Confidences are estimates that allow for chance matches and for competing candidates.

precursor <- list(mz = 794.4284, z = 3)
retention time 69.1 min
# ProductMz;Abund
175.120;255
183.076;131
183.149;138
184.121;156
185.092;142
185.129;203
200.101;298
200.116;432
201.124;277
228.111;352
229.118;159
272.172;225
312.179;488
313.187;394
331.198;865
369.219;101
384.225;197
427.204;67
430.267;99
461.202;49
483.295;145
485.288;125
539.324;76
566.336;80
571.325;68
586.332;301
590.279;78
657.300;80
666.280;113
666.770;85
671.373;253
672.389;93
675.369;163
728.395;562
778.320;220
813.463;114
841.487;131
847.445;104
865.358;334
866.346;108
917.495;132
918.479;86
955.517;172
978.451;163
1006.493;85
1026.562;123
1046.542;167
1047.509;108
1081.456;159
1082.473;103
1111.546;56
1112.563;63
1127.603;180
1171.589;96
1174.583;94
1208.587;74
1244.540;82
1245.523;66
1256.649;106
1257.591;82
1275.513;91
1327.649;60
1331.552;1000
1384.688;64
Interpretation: AQLAVSLSVQQETANLGPGSVPSK [0.99]
Modified residues: none | Monoisotopic mass: 2380.2598 Da | Error: +1.5 ppm | Bond coverage: 14 of 23 | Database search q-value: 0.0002 | Protein's organism: Mus musculus | Observed mass: 2380.263 Da
Labelled peaks:
y3 331.198
y4 430.267
y7 671.373
y8 728.395
y9 841.487
y10 955.517
y11 1026.562
y12 1127.603
y13 1256.649
y14 1384.688
b2 200.101
b3 313.187
b4 384.225
b5 483.295
b2-NH3 183.076

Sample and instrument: The sample under study is from Mus musculus. Recorded for this sample: material: nuclear extract; extract: GFP-trap immunoprecipitate. Digestion: trypsin. Peptides were fragmented with HCD and the spectra were recorded on Q Exactive HF-X.